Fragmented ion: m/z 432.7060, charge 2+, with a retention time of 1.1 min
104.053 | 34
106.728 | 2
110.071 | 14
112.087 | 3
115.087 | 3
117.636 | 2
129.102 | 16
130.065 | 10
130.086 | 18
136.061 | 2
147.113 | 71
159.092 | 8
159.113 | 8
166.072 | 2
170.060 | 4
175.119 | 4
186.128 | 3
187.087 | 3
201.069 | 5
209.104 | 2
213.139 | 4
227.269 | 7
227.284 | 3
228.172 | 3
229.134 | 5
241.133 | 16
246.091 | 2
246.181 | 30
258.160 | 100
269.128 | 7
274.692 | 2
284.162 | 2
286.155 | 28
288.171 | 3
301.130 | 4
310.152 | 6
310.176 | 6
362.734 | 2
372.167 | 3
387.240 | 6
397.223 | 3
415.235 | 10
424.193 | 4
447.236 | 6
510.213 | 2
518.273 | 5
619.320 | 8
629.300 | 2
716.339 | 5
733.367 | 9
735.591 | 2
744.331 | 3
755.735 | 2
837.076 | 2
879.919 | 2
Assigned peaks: y1 (147.113) | y2 (310.176) | y3 (447.236) | y4 (518.273) | y5 (619.320) | y6 (733.367) | b2 (246.091) | y1-H2O (129.102) | y1-NH3 (130.086) | y6-NH3 (716.339) | prec-NH3++ (424.193) | internal TAH (310.152) | internal AHY (372.167) | M immonium (104.053) | H immonium (110.071)
What it could be:
1. MNTAHYK - secure, 99%
Mods: none
Backbone bonds with an ion: 6 of 6
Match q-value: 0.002
Peptide ends: one end was not made by the enzyme
Order taken from the database: none

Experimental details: Proteins were proteolysed with trypsin. Fragmentation mode: HCD.